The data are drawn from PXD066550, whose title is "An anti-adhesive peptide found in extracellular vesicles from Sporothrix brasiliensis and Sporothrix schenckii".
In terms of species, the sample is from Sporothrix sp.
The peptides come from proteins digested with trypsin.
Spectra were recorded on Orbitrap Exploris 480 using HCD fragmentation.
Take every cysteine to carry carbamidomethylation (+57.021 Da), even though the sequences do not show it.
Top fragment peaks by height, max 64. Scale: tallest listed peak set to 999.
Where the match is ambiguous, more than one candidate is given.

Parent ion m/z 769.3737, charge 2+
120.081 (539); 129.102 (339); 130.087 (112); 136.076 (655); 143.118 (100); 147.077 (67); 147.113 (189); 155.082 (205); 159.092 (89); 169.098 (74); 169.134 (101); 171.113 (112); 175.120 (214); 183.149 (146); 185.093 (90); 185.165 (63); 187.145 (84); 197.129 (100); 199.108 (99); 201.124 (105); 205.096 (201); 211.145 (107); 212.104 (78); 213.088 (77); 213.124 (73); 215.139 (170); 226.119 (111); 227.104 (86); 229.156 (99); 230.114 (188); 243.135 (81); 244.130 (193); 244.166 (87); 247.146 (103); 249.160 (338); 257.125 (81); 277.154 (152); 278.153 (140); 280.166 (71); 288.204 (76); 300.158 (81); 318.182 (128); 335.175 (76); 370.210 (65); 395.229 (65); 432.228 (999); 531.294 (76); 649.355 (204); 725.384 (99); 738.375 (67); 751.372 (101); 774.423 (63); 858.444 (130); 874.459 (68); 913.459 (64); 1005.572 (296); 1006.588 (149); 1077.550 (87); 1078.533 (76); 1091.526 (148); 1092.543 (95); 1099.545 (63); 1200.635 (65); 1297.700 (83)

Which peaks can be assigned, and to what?
147.113 [y1+ +K], 278.153 [y2+ +M], 335.175 [y3+ +G], 432.228 [y4+ +P], 531.294 [y5+ +V], 874.459 [y8+ +ETL], 1091.526 [y10+ +GC], 205.096 [b2+ +FG], 318.182 [b3+ +L], 129.102 [y1-H2O+], 130.087 [y1-NH3+], 300.158 [internal GLE], 120.081 [immonium F]

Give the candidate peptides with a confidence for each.
1. FGLEGCETLVPGMK (99%)